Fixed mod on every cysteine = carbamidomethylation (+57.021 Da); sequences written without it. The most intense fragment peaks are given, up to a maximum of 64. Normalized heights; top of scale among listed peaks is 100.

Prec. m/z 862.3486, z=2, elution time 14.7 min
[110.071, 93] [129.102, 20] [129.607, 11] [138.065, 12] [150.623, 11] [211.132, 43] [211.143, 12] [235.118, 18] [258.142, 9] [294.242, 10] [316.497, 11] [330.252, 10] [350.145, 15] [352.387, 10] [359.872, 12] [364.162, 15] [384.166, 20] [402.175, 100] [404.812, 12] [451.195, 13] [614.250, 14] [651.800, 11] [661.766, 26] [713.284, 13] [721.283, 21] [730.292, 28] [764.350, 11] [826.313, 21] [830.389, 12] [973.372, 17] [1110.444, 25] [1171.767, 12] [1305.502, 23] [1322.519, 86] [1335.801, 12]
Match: TYHPDHFTCNSCGK [99%]
Modifications: only the fixed ones | Chemical formula: C72H102N22O24S2 | Intensity explained: 70% | Bond coverage: 7 of 13 | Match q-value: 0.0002 | Neutral mass: 1722.683 Da | Residues the ladder does not order: T1-Y2, P4-D5, T8-N10, C12-K14
Interpreted peaks: 402.175 [b3], 110.071 [imm. H], 1322.519 [y11], 730.292 [y12^2], 661.766 [y11^2], 1110.444 [y9], 1305.502 [y11-NH3], 826.313 [y7], 721.283 [y12-H2O^2], 384.166 [b3-H2O], 129.102 [y1-H2O], 235.118 [internal-HP], 973.372 [y8], 364.162 [y3], 350.145 [internal-HPD], 614.250 [b5], 451.195 [y4]

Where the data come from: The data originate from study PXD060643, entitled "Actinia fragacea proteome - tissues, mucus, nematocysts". This sample is of Actinia fragacea origin. Conditions of this sample: material: nematocysts; extract: SDT buffer protein extract, trypsin digest. The protease used was trypsin. Data acquired on Q Exactive HF.